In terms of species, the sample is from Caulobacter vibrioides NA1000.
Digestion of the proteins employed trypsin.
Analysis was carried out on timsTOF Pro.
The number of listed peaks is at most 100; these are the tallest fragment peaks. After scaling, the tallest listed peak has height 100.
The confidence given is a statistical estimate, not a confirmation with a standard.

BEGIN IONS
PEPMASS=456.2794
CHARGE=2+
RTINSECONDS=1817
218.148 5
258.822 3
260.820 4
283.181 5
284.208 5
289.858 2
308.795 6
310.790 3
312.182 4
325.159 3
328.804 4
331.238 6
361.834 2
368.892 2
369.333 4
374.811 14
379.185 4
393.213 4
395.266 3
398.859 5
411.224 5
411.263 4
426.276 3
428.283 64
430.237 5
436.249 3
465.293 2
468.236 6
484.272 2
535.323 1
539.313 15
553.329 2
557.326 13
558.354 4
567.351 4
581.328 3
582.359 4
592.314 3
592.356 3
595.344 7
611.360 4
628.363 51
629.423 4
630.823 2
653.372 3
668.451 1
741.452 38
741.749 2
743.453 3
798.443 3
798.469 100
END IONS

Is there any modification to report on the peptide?
Nope.

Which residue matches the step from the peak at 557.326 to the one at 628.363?
A residue mass of 71.037, that of alanine (A), matches the observed gap of 71.037.

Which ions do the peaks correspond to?
- 218.15: y2 +AK
- 331.24: y3 +L
- 428.28: y4 +P
- 557.33: y5 +E
- 628.36: y6 +A
- 741.45: y7 +L
- 798.47: y8 +G
- 484.27: b5
- 581.33: b6 +P
- 411.26: y4-17
- 539.31: y5-18
- 553.33: a6
- 411.22: int LAEP

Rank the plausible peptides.
LGLAEPLAK
Certainty: confident

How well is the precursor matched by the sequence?
Error in ppm: -5.0 (calculated m/z 456.2817).